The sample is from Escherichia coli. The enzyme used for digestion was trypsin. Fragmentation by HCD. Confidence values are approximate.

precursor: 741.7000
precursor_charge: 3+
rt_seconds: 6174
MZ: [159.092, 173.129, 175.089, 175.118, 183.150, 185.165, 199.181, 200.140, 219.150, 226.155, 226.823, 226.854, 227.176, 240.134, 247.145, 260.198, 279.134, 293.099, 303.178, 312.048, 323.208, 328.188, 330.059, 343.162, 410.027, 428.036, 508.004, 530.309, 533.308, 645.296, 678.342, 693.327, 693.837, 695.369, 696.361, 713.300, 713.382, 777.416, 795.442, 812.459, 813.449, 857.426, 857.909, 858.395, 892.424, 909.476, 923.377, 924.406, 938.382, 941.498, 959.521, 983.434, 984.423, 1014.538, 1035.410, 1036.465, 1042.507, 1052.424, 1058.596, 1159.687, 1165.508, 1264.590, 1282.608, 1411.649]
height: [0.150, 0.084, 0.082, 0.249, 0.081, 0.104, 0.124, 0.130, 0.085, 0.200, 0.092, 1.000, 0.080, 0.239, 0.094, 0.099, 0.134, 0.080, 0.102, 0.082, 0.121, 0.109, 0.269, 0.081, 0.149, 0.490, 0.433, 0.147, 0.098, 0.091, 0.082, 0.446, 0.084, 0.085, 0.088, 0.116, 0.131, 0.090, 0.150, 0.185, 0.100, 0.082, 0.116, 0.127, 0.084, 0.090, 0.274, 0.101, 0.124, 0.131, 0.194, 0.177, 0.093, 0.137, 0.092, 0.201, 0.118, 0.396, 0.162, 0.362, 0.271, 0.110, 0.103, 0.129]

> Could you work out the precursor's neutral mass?
The calculation (m/z − 1.00728) × 3 returns 2222.078 Da.

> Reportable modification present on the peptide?
Yes, this peptide has glutathionylation on C12.

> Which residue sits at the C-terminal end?
Residue: arginine (R).

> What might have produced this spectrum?
EKLDNLVFVINC[+305.0682]NLQR
Match probability: 0.90

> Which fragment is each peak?
y1 175.118
y2 303.178
y4 530.309
y5 938.382
y6 1052.424
y7 1165.508
y8 1264.590
y9 1411.649
b6 713.382
b7 812.459
b8 959.521
b9 1058.596
y6-17 1035.410
b2-18 240.134
b6-18 695.369
b6-17 696.361
b8-18 941.498
LDN internal 343.162